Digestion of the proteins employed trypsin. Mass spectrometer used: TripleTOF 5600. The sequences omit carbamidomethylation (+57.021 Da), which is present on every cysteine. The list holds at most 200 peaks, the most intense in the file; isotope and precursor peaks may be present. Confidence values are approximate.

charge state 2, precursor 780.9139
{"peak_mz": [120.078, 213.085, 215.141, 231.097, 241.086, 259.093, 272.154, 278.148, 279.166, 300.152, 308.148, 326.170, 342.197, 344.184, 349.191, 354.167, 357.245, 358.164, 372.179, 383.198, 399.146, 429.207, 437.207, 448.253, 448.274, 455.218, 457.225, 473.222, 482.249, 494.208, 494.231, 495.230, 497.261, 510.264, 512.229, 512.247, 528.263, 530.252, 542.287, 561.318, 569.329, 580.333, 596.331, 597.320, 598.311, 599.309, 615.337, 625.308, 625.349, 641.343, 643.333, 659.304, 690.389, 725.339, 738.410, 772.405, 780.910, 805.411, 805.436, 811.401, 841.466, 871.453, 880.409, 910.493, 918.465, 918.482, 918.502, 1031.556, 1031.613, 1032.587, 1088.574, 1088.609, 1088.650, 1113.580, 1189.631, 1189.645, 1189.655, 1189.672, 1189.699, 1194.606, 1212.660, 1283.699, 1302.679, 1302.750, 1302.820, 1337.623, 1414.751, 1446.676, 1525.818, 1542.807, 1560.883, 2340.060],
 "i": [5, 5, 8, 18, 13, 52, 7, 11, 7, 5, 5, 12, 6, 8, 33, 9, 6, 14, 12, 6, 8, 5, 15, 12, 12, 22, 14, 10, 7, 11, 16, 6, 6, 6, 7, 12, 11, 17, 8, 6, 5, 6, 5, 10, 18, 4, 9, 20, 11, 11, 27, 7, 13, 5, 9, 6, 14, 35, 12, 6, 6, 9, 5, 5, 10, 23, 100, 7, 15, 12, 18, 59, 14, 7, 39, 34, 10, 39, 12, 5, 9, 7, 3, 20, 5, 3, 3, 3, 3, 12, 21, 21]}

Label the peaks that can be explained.
278.148 is y2 +MK, 349.191 is y3 +A, 448.253 is y4 +V, 690.389 is y6 +EI, 805.411 is y7 +D, 918.502 is y8 +L, 1088.609 is y10 +GI, 1189.655 is y11 +T, 1302.750 is y12 +L, 259.093 is b2 +EE, 372.179 is b3 +L, 473.222 is b4 +T, 530.252 is b5 +G, 643.333 is b6 +I, 871.453 is b8 +LD, 1113.580 is b10 +EI, 1212.660 is b11 +V, 1283.699 is b12 +A, 1414.751 is y13-NH3, 241.086 is b2-H2O, 354.167 is b3-H2O, 455.218 is b4-H2O, 512.229 is b5-H2O, 625.308 is b6-H2O, 738.410 is b7-H2O, 1194.606 is b11-H2O, 231.097 is a2, 344.184 is a3, 615.337 is a6, 772.405 is parent-NH3 2+, 215.141 is int LT, 358.164 is int LDE

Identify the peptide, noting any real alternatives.
- EELTGILDEIVAMK (99%)

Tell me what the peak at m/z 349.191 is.
The peak at m/z 349.191 comes from y3, that is, the last 3 residues (AMK), charge 1+.